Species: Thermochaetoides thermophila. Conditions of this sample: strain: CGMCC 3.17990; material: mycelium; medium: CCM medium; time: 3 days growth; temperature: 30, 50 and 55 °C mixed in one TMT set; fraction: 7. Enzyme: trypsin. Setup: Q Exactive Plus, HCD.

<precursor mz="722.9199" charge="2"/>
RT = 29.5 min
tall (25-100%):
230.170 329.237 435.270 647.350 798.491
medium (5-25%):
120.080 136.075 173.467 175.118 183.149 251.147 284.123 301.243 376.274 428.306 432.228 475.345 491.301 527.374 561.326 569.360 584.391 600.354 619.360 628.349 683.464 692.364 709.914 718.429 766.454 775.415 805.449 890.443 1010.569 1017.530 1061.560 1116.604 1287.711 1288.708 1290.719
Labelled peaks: [(175.118, "y1"), (435.270, "y3"), (647.350, "y5"), (1017.530, "y9"), (1116.604, "y10"), (329.237, "b1"), (428.306, "b2"), (527.374, "b3"), (584.391, "b4"), (683.464, "b5"), (798.491, "b6"), (1010.569, "b8"), (301.243, "a1"), (120.080, "Imm-F"), (230.170, "cleaved tag")]
Peptide call: [TMT6plex]-VVVGVDPDIFR (0.99)
PTMs: a TMT 6/10/11-plex tag on the N-terminus; Precursor error: -2.5 ppm; Bonds covered: 8 of 10; Source protein: Peroxisomal targeting signal receptor (CTHT_0008970, G0S072); Protein positions: 633-643; Precursor neutral mass: 1443.825 Da; Stretches of unproven order: P7-D8, I9-F10